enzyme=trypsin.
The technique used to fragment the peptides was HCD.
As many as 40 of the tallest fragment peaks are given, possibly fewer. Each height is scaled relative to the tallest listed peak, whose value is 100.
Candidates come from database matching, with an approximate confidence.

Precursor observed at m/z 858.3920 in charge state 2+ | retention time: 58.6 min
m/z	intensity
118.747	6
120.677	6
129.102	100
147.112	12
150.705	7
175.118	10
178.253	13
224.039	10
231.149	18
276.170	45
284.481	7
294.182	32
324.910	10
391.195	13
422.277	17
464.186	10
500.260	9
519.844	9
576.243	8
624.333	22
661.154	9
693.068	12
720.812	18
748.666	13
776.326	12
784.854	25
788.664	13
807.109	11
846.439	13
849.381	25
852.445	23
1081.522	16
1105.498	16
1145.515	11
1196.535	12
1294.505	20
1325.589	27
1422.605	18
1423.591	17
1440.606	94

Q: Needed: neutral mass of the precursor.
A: 1714.769 Da, which is the difference m/z − 1.00728 multiplied by 2.

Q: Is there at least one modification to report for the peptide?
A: Yes. What should be reported: deamidation on N3.

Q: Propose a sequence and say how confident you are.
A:
1. FKN(deam)EDNDEVSDKFK - 99%

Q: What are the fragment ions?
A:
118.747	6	?
120.677	6	?
129.102	100	y1-H2O+
147.112	12	y1+
150.705	7	?
175.118	10	?
178.253	13	?
224.039	10	?
231.149	18	?
276.170	45	b2+
284.481	7	?
294.182	32	y2+
324.910	10	?
391.195	13	b3+
422.277	17	y3+
464.186	10	?
500.260	9	?
519.844	9	?
576.243	8	?
624.333	22	y5+
661.154	9	?
693.068	12	?
720.812	18	y12++
748.666	13	?
776.326	12	b13-H2O++
784.854	25	y13++
788.664	13	?
807.109	11	?
846.439	13	?
849.381	25	precursor-H2O++
852.445	23	y7+
1081.522	16	y9+
1105.498	16	?
1145.515	11	?
1196.535	12	y10+
1294.505	20	b11+
1325.589	27	y11+
1422.605	18	b12+
1423.591	17	y12-NH3+
1440.606	94	y12+

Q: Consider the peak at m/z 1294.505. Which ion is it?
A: At m/z 1294.505: b11+, corresponding to the first 11 residues (FKNEDNDEVSD), charge 1+.

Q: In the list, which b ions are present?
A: b2, b3, b11 and b12.